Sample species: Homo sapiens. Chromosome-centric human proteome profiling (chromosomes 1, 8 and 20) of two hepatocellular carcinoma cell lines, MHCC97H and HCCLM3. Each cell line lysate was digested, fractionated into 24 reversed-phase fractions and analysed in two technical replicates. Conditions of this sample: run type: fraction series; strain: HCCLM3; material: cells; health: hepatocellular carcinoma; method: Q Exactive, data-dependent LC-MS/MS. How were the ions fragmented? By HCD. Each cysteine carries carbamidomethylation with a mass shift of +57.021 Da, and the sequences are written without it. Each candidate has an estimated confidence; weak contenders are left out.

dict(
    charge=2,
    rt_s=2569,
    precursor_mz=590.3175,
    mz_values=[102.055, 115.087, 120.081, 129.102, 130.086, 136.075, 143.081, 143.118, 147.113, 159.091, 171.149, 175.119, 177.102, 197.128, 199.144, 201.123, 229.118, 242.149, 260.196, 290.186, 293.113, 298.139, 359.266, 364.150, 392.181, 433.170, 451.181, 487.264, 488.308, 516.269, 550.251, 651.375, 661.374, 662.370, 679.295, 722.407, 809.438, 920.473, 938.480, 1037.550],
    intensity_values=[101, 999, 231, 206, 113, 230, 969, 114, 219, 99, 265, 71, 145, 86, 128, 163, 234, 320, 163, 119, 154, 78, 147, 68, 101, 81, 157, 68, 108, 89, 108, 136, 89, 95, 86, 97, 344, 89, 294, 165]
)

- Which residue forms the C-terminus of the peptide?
  Residue: lysine (K).

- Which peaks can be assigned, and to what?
  115.087 -> a1 | 143.081 -> b1 | 809.438 -> y7 | 242.149 -> b2 | 938.480 -> y8 | 229.118 -> internal VE | 136.075 -> imm Y | 147.113 -> y1 | 129.102 -> y1-H2O | 1037.550 -> y9 | 201.123 -> internal VE-CO | 260.196 -> y2 | 451.181 -> internal ESAY | 293.113 -> internal YE | 359.266 -> y3 | 651.375 -> y5 | 130.086 -> y1-NH3 | 488.308 -> y4 | 102.055 -> imm E | 392.181 -> internal YEV | 722.407 -> y6 | 920.473 -> y8-H2O | 364.150 -> internal AYE

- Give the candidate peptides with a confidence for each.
  (+43.01)-VVESAYEVIK
Match confidence: 0.99

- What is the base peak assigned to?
  The peak at m/z 115.087 comes from a1, that is, the first residue (V), charge 1+, minus CO.

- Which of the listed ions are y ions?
  y1, y2, y3, y4, y5, y6, y7, y8 and y9.

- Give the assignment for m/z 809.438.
  The identity of the m/z 809.438 peak is y7: the last 7 residues (SAYEVIK), charge 1+.